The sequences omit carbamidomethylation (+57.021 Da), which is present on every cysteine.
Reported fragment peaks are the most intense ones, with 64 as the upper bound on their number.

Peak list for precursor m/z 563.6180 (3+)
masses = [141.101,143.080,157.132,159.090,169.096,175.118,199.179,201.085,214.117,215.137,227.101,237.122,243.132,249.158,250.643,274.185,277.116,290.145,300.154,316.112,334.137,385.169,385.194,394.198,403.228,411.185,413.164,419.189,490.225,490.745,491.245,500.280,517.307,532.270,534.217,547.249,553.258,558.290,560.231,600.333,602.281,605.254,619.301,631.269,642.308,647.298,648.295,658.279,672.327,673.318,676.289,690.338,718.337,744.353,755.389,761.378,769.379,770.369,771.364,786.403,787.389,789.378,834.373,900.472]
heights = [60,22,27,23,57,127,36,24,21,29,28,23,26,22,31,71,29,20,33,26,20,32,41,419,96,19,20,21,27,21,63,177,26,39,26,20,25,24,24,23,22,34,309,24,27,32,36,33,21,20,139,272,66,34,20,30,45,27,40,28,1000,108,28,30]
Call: AAAFEGELIPASQ[+0.9840]IDR (99%)
Modifications: deamidation on Q13
Monoisotopic mass: 1687.8417 Da
Mass error: -5.6 ppm
Explained intensity: 75%
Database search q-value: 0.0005
Fragment assignments:
mz,ion
141.101,int PA-CO
143.080,b2
169.096,int PA
175.118,y1
214.117,b3
215.137,int EL-CO
243.132,int EL
277.116,int FE
290.145,y2
300.154,int GEL
316.112,int EGE
334.137,int FEG
385.169,int PASQ[+0.9840]
385.194,y7-H2O(2+)
394.198,y7(2+)
403.228,y3
419.189,int AAFE
490.225,b5
532.270,y4
547.249,b6
619.301,y5
648.295,a7
658.279,b7-H2O
672.327,y6-H2O
676.289,b7
690.338,y6
761.378,a8
769.379,y7-H2O
770.369,y7-NH3
771.364,b8-H2O
787.389,y7
789.378,b8
900.472,y8

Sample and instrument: The digest was prepared with trypsin. Fragmentation by HCD; spectra measured on Orbitrap Fusion Lumos.